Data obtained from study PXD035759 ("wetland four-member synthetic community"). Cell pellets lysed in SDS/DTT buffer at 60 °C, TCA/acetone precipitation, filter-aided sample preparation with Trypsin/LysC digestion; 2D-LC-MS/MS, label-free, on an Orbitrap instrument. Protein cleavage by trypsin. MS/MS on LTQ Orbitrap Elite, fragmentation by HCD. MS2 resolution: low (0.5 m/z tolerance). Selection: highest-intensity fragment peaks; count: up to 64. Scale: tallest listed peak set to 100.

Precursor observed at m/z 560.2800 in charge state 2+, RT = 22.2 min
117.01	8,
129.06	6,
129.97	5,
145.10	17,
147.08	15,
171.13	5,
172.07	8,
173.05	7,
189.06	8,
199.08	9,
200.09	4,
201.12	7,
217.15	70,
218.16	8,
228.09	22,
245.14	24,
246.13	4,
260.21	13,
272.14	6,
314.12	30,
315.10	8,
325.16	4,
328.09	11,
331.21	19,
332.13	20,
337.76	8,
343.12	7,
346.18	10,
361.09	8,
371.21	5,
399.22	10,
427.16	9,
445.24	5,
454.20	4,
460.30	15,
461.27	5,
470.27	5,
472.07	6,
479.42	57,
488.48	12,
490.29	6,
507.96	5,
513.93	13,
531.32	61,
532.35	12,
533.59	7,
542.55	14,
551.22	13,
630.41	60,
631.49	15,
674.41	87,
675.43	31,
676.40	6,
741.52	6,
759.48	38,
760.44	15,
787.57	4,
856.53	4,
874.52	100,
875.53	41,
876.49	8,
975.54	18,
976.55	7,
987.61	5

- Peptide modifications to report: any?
  No, none to report.

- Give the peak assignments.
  {"a2": 117.01, "y1-H2O": 129.06, "b2": 145.10, "y1": 147.08, "b3-H2O": 228.09, "b3": 246.13, "y2": 260.21, "y3": 331.21, "b4-H2O": 343.12, "b4": 361.09, "y4": 460.30, "y4 isotope": 461.27, "y9-H2O++": 479.42, "y9++": 488.48, "b5": 490.29, "y5": 531.32, "y5 isotope": 532.35, "prec-H2O++": 551.22, "y6": 630.41, "y6 isotope": 631.49, "y7-H2O": 741.52, "y7": 759.48, "y7 isotope": 760.44, "y8-H2O": 856.53, "y8": 874.52, "y8 isotope": 875.53, "y9": 975.54, "y9 isotope": 976.55}

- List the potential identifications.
  GSTDEVAEALK (confident)

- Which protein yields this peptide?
  Band 7 protein (Ccel_1361, B8I1B7, Ruminiclostridium cellulolyticum), residues 175 to 185.

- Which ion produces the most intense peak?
  m/z 874.52 is identified as y8, representing the last 8 residues (DEVAEALK), charge 1+.